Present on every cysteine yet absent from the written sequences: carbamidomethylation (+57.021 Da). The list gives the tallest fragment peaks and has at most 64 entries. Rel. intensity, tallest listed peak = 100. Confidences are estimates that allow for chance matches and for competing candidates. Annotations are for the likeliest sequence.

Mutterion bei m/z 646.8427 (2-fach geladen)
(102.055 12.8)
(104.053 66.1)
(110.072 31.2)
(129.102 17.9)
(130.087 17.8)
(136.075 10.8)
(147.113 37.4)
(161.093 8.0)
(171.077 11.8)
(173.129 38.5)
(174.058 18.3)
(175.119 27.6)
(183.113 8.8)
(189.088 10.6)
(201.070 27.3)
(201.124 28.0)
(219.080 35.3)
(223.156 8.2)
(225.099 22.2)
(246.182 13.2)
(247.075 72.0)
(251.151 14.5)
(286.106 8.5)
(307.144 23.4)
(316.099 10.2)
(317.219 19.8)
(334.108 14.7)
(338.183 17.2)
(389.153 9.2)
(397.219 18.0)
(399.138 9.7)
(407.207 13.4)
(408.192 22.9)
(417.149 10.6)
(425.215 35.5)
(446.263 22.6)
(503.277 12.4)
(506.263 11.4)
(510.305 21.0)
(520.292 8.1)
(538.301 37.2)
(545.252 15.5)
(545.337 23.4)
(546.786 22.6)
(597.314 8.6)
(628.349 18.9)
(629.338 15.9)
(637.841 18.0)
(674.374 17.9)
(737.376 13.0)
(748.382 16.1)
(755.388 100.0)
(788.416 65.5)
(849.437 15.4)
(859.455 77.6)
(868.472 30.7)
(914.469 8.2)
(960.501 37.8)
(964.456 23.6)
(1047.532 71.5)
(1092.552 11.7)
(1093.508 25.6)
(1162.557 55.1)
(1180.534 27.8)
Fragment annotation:
147.11: y1
307.14: y2
408.19: y3
545.25: y4
755.39: y6
868.47: y7
546.79: y9²⁺
201.12: b2
425.22: b4
538.30: b5
129.10: y1-H2O
130.09: y1-NH3
737.38: y6-H2O
183.11: b2-H2O
407.21: b4-H2O
520.29: b5-H2O
173.13: a2
397.22: a4
510.31: a5
637.84: prec-H2O²⁺
338.18: LSH internal
110.07: Imm-H
Best hit: SLSHLPIHTCK
Certainty: high
Chemical formula: C56H93N17O16S | Theoretical neutral mass: 1291.6707 Da | Protein's organism: Gallus gallus | Precursor neutral mass: 1291.671 Da
Another precursor seems to contribute: MDSTANEVEAVK (2+, m/z 647.30): y2 246.18, b2 247.08, y3 317.22, b3 334.11, y4 446.26, y6 674.37, y7 788.42, y8 859.46, y9 960.50, y10 1047.53, y11 1162.56

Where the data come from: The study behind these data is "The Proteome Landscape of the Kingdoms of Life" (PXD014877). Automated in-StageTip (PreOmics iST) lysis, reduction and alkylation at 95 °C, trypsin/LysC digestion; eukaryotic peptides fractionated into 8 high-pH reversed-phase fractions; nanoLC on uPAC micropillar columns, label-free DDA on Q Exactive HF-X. Recorded for this sample: organism: Gallus gallus; fraction: high-pH fraction 7. Cleaved with trypsin. Tandem mass spectra were obtained by HCD.